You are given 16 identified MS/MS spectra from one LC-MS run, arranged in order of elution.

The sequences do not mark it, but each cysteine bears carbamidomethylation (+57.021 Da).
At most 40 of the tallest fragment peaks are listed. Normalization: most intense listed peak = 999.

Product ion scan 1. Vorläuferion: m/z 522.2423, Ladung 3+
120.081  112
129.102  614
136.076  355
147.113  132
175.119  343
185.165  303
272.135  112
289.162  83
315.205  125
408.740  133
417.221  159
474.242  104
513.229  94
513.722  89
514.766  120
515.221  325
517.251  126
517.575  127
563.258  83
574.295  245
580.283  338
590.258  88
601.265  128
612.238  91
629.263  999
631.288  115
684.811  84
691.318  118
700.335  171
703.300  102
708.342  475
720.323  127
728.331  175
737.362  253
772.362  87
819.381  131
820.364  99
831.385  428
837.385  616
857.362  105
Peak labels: 175.119 y1 +R | 289.162 y2 +N | 417.221 y3 +Q | 580.283 y4 +Y | 708.342 y5 +Q | 837.385 y6 +E | 272.135 b2 +RD | 515.221 b4 +EN | 629.263 b5 +N | 728.331 b6 +V | 563.258 y4-17 | 691.318 y5-17 | 819.381 y6-18 | 820.364 y6-17 | 612.238 b5-17 | 601.265 a5 | 700.335 a6 | 136.076 imm Y
Suggested sequence: RDENNVEQYQNR
Est. probability: 99%
Other possibilities: none

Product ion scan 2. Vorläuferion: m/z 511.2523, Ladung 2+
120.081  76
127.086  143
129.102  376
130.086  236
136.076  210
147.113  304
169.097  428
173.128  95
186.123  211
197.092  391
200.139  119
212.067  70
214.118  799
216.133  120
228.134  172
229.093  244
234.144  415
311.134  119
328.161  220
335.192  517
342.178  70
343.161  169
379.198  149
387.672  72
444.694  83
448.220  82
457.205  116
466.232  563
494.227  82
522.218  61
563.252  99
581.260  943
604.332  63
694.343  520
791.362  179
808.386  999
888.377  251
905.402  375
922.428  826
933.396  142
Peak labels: 147.113 y1 +K | 234.144 y2 +S | 335.192 y3 +T | 466.232 y4 +M | 581.260 y5 +D | 694.343 y6 +L | 808.386 y7 +N | 922.428 y8 +N | 214.118 b2 +VN | 328.161 b3 +N | 129.102 y1-18 | 130.086 y1-17 | 216.133 y2-18 | 448.220 y4-18 | 563.252 y5-18 | 791.362 y7-17 | 905.402 y8-17 | 197.092 b2-17 | 311.134 b3-17 | 186.123 a2 | 200.139 int NL-28 | 228.134 int NL | 229.093 int NN | 342.178 int NNL | 343.161 int NLD | 457.205 int NNLD
Suggested sequence: VNNLDMTSK
Est. probability: 99%
Other possibilities: none

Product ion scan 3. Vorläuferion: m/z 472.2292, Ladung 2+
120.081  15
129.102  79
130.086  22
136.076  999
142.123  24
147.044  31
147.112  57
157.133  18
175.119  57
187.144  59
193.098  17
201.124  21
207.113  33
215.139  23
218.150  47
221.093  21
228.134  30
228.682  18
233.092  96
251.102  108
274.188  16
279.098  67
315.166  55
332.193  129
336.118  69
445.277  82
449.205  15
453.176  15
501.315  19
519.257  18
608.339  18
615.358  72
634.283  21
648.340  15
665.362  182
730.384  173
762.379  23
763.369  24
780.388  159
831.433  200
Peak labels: 147.112 y1 +K | 218.150 y2 +A | 332.193 y3 +N | 445.277 y4 +I | 608.339 y5 +Y | 665.362 y6 +G | 780.388 y7 +D | 279.098 b2 +YD | 336.118 b3 +G | 129.102 y1-18 | 130.086 y1-17 | 201.124 y2-17 | 315.166 y3-17 | 648.340 y6-17 | 762.379 y7-18 | 763.369 y7-17 | 251.102 a2 | 193.098 int GY-28 | 221.093 int GY | 228.134 int IN | 449.205 int DGYI | 136.076 imm Y
Suggested sequence: YDGYINAK
Est. probability: 99%
Other possibilities: none

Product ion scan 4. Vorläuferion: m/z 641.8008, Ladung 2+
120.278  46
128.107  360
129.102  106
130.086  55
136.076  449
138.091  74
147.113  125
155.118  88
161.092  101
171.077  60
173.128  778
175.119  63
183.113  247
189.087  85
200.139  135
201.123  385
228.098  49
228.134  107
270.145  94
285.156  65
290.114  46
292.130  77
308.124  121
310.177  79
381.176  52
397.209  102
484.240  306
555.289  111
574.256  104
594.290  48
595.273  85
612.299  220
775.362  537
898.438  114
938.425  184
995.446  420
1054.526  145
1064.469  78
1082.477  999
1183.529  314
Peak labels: 147.113 y1 +K | 310.177 y2 +Y | 397.209 y3 +S | 484.240 y4 +S | 612.299 y5 +Q | 775.362 y6 +Y | 938.425 y7 +Y | 995.446 y8 +G | 1082.477 y9 +S | 1183.529 y10 +T | 201.123 b2 +VT | 129.102 y1-18 | 130.086 y1-17 | 594.290 y5-18 | 595.273 y5-17 | 1064.469 y9-18 | 183.113 b2-18 | 270.145 b3-18 | 173.128 a2 | 161.092 int TS-28 | 171.077 int TS-18 | 189.087 int TS | 290.114 int SGY-18 | 292.130 int YQ | 308.124 int SGY | 136.076 imm Y
Suggested sequence: VTSGYYQSSYK
Est. probability: 99%
Other possibilities: none

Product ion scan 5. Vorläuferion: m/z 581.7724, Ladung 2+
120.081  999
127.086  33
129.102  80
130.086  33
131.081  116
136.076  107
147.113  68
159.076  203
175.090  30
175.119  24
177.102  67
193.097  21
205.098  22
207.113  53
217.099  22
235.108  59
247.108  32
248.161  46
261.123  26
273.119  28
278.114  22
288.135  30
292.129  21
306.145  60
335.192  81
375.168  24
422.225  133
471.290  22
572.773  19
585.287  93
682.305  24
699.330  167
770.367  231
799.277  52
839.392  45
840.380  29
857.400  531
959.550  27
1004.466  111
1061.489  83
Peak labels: 147.113 y1 +K | 248.161 y2 +T | 335.192 y3 +S | 422.225 y4 +S | 585.287 y5 +Y | 699.330 y6 +N | 770.367 y7 +A | 857.400 y8 +S | 1004.466 y9 +F | 1061.489 y10 +G | 159.076 b2 +TG | 306.145 b3 +F | 129.102 y1-18 | 130.086 y1-17 | 682.305 y6-17 | 839.392 y8-18 | 840.380 y8-17 | 288.135 b3-18 | 375.168 b4-18 | 131.081 a2 | 177.102 int GF-28 | 205.098 int GF | 207.113 int FS-28 | 217.099 int FS-18 | 235.108 int FS | 273.119 int SAN | 278.114 int NY | 292.129 int GFS | 120.081 imm F | 136.076 imm Y
Suggested sequence: TGFSANYSSTK
Est. probability: 99%
Other possibilities: none

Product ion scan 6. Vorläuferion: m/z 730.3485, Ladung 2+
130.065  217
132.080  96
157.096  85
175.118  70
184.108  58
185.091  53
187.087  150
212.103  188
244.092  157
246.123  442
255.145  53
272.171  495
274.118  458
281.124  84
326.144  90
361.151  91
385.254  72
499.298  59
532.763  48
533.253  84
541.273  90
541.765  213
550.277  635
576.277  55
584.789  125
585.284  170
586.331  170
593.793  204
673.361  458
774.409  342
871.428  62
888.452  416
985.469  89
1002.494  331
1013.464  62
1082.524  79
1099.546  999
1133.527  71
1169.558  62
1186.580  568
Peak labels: 175.118 y1 +R | 272.171 y2 +P | 385.254 y3 +I | 499.298 y4 +N | 586.331 y5 +S | 673.361 y6 +S | 774.409 y7 +T | 888.452 y8 +N | 1002.494 y9 +N | 1099.546 y10 +P | 550.277 y10^2 | 1186.580 y11 +S | 593.793 y11^2 | 274.118 b2 +SW | 361.151 b3 +S | 255.145 y2-17 | 871.428 y8-17 | 985.469 y9-17 | 1082.524 y10-17 | 541.273 y10-18^2 | 541.765 y10-17^2 | 1169.558 y11-17 | 584.789 y11-18^2 | 585.284 y11-17^2 | 246.123 a2 | 157.096 int SP-28 | 184.108 int PN-28 | 185.091 int SP | 212.103 int PN | 326.144 int PNN
Suggested sequence: SWSPNNTSSNIPR
Est. probability: 99%
Other possibilities: none

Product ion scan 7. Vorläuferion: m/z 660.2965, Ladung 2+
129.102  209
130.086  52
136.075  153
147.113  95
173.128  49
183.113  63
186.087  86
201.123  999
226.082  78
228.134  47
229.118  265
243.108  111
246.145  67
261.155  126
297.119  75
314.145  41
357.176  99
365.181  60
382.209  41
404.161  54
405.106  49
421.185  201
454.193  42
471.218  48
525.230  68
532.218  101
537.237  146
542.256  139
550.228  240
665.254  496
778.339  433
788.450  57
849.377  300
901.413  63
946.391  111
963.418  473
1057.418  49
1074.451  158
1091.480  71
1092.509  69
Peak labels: 147.113 y1 +K | 261.155 y2 +N | 421.185 y3 +C | 550.228 y4 +E | 665.254 y5 +D | 778.339 y6 +L | 849.377 y7 +A | 963.418 y8 +N | 1091.480 y9 +Q | 229.118 b2 +DL | 357.176 b3 +Q | 471.218 b4 +N | 542.256 b5 +A | 129.102 y1-18 | 130.086 y1-17 | 404.161 y3-17 | 532.218 y4-18 | 946.391 y8-17 | 1074.451 y9-17 | 537.237 y9-18^2 | 454.193 b4-17 | 525.230 b5-17 | 201.123 a2 | 186.087 int NA | 243.108 int QN | 314.145 int QNA | 405.106 int DEC
Suggested sequence: DLQNALDECNK
Est. probability: 99%
Other possibilities: none

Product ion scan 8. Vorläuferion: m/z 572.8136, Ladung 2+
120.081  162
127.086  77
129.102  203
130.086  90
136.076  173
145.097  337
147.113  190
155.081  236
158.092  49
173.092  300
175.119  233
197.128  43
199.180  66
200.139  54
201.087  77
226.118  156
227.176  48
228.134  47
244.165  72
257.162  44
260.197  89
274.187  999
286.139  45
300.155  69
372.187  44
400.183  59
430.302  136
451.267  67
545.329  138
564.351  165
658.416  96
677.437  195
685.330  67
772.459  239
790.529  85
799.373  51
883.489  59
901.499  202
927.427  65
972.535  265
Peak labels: 147.113 y1 +K | 260.197 y2 +L | 430.302 y4 +GL | 545.329 y5 +D | 658.416 y6 +L | 772.459 y7 +N | 901.499 y8 +E | 972.535 y9 +A | 173.092 b2 +AT | 129.102 y1-18 | 130.086 y1-17 | 883.489 y8-18 | 155.081 b2-18 | 226.118 b3-18 | 145.097 a2 | 199.180 int LL-28 | 200.139 int NL-28 | 201.087 int AE | 227.176 int LL | 228.134 int NL | 286.139 int LDG | 400.183 int NLDG
Suggested sequence: ATAENLDGLLK
Est. probability: 99%
Other possibilities: none
Likely interfering peptide: GERVENNQLIILYR, charge 3, m/z 572.98; its peaks: 175.119 y1 | 451.267 y3 | 564.351 y4 | 677.437 y5 | 685.330 b6 | 799.373 b7 | 927.427 b8

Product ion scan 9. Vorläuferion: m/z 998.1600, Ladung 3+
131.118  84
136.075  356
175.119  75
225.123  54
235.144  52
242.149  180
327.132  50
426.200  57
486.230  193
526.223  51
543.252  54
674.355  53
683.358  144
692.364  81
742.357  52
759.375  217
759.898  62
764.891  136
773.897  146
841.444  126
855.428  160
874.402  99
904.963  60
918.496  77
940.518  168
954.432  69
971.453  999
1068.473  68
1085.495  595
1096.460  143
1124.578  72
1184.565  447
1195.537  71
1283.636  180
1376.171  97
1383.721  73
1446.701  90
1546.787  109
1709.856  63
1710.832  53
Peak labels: 175.119 y1 +R | 759.375 y6 | 874.402 y7 +D | 971.453 y8 +P | 486.230 y8^2 | 1085.495 y9 +N | 543.252 y9^2 | 1184.565 y10 +V | 1283.636 y11 +V | 1446.701 y12 +Y | 1376.171 y25^2 | 242.149 b2 +LQ | 841.444 b8 | 940.518 b9 +V | 1383.721 b14 | 692.364 b14^2 | 1546.787 b15 +Y | 773.897 b15^2 | 1709.856 b16 +Y | 855.428 b16^2 | 904.963 b17^2 +V | 954.432 y8-17 | 1068.473 y9-17 | 225.123 b2-17 | 683.358 b14-18^2 | 764.891 b15-18^2 | 327.132 int YY | 426.200 int YYV | 136.075 imm Y
Suggested sequence: LQSGDALRVPSGTTYYVVNPDNNENLR
Est. probability: 99%
Other possibilities: none

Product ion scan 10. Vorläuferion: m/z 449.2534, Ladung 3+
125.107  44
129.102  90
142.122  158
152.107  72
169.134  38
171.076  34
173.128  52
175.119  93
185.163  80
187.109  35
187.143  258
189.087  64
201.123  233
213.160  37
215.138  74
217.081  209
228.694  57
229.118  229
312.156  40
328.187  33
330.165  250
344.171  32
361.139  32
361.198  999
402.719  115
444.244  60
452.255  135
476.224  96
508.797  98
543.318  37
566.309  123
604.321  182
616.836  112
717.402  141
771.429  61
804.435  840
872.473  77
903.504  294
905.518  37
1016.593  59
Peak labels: 175.119 y1 +R | 361.198 y2 +W | 476.224 y3 +D | 604.321 y4 +K | 717.402 y5 +I | 804.435 y6 +S | 402.719 y6^2 | 903.504 y7 +V | 452.255 y7^2 | 1016.593 y8 +L | 508.797 y8^2 | 566.309 y9^2 +D | 616.836 y10^2 +T | 215.138 b2 +LT | 330.165 b3 +D | 344.171 y2-17 | 312.156 b3-18 | 187.143 a2 | 173.128 int SI-28 | 185.163 int LV-28 | 187.109 int VS | 189.087 int TD-28 | 201.123 int SI | 213.160 int LV | 217.081 int TD | 229.118 int DL | 328.187 int DLV | 444.244 int SIKD
Suggested sequence: LTDLVSIKDWR
Est. probability: 99%
Other possibilities: none

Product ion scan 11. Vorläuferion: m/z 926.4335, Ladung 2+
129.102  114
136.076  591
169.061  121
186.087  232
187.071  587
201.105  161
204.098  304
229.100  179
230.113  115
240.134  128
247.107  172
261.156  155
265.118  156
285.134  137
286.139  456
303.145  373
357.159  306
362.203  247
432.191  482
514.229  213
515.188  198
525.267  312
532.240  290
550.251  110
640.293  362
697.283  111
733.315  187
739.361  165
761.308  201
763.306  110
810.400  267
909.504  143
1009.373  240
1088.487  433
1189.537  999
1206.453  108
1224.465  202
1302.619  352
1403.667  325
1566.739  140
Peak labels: 261.156 y3 +GGK | 362.203 y4 +T | 525.267 y5 +Y | 640.293 y6 +D | 739.361 y7 +V | 810.400 y8 +A | 1088.487 y10 +YD | 1189.537 y11 +T | 1302.619 y12 +I | 1403.667 y13 +T | 1566.739 y14 +Y | 187.071 b2 +EG | 286.139 b3 +V | 550.251 b5 +YT | 129.102 y1-18 | 169.061 b2-18 | 532.240 b5-18 | 247.107 int YT-18 | 265.118 int YT | 136.076 imm Y
Suggested sequence: EGVYTITYDAVDYTGGK
Est. probability: 99%
Other possibilities: none

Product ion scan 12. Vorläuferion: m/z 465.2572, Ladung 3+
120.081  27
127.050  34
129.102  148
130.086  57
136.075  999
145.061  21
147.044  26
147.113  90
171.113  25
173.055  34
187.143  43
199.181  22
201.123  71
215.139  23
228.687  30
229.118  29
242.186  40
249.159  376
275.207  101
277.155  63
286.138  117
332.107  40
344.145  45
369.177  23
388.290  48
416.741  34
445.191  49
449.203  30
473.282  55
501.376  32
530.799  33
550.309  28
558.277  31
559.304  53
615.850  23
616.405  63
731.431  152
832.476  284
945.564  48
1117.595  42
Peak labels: 147.113 y1 +K | 275.207 y2 +K | 388.290 y3 +L | 501.376 y4 +L | 616.405 y5 +D | 731.431 y6 +D | 832.476 y7 +T | 416.741 y7^2 | 945.564 y8 +L | 473.282 y8^2 | 530.799 y9^2 +D | 1117.595 y10 +G | 559.304 y10^2 | 615.850 y11^2 +L | 277.155 b2 +YL | 449.203 b4 +GD | 129.102 y1-18 | 130.086 y1-17 | 550.309 y10-18^2 | 249.159 a2 | 145.061 int GD-28 | 171.113 int LG | 173.055 int GD | 187.143 int LT-28 | 201.123 int DL-28 | 215.139 int LT | 229.118 int DL | 242.186 int LK | 286.138 int LGD | 332.107 int TDD | 344.145 int DDL | 445.191 int DLTD | 136.075 imm Y
Suggested sequence: YLGDLTDDLLKK
Est. probability: 99%
Other possibilities: none

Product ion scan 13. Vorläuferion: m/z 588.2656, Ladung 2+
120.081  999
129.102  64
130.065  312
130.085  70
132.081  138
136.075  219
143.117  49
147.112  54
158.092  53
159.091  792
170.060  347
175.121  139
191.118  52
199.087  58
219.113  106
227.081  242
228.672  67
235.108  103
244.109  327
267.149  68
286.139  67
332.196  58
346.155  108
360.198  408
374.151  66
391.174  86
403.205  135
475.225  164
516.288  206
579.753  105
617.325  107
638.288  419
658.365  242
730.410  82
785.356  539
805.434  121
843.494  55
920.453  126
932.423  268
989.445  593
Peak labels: 175.121 y1 +R | 360.198 y3 +QG | 475.225 y4 +D | 638.288 y5 +Y | 785.356 y6 +F | 932.423 y7 +F | 989.445 y8 +G | 244.109 b2 +WG | 391.174 b3 +F | 158.092 y1-17 | 579.753 prec-17^2 | 120.081 imm F | 136.075 imm Y | 159.091 imm W
Suggested sequence: WGFFYDQGR
Est. probability: 99%
Other possibilities: none

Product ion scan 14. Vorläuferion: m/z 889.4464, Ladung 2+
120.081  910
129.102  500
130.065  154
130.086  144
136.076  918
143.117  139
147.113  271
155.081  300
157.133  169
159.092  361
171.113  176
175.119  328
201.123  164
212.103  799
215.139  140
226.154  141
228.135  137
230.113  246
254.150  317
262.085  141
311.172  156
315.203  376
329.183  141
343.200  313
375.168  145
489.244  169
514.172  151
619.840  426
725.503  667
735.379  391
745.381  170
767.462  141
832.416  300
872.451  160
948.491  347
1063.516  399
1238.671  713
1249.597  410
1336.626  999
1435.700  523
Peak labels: 175.119 y1 +R | 489.244 y4 +EAN | 735.379 y6 +FV | 948.491 y8 +NV | 1063.516 y9 +D | 1249.597 y10 +W | 1336.626 y11 +S | 1435.700 y12 +V | 230.113 b3 +ASA | 343.200 b4 +I | 212.103 b3-18 | 315.203 a4 | 120.081 imm F | 159.092 imm W
Suggested sequence: ASAIVSWDNVFVEANR
Est. probability: 99%
Other possibilities: none

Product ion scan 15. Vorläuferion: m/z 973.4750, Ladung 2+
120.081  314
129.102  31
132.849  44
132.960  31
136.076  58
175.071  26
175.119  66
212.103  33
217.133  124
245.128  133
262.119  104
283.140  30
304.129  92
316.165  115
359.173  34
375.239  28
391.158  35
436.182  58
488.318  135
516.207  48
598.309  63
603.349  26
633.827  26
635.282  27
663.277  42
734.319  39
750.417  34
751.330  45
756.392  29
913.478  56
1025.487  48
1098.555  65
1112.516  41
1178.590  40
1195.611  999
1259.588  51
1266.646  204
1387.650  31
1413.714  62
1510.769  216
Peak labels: 175.119 y1 +R | 375.239 y3 +SI | 488.318 y4 +L | 603.349 y5 +D | 750.417 y6 +F | 913.478 y7 +Y | 1098.555 y9 +GQ | 1195.611 y10 +P | 598.309 y10^2 | 1266.646 y11 +A | 633.827 y11^2 | 1413.714 y12 +F | 1510.769 y13 +P | 175.071 b2 +SS | 436.182 b4 +FN | 1178.590 y10-17 | 304.129 b3-18 | 516.207 b5-17 | 663.277 b6-17 | 734.319 b7-17 | 212.103 int NP | 217.133 int PF-28 | 245.128 int PF | 262.119 int FN | 283.140 int PGQ | 316.165 int PFA | 359.173 int FNP | 120.081 imm F | 136.076 imm Y
Suggested sequence: SSFNPFAPGQYFDLSIR
Est. probability: 99%
Other possibilities: none

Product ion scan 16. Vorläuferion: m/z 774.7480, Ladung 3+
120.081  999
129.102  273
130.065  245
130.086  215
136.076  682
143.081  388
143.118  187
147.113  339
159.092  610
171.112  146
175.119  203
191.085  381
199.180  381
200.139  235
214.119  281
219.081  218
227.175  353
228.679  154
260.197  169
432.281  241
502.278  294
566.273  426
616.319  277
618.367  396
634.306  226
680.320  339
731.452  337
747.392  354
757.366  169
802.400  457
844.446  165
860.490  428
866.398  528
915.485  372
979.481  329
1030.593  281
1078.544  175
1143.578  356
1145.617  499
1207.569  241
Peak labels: 147.113 y1 +K | 260.197 y2 +I | 432.281 y4 +TA | 618.367 y5 +W | 860.490 y7 +EI | 1030.593 y9 +GL | 1145.617 y10 +D | 227.175 b2 +LL | 747.392 b6 | 844.446 b7 +P | 1078.544 b9 +YA | 129.102 y1-18 | 130.086 y1-17 | 199.180 a2 | 143.118 int AV-28 | 171.112 int AV | 136.076 imm Y | 159.092 imm W
Suggested sequence: LLIEDYPYAVDGLEIWTAIK
Est. probability: 99%
Other possibilities: none

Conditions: The digest was prepared with trypsin. Recorded with HCD fragmentation (instrument: Q Exactive HF).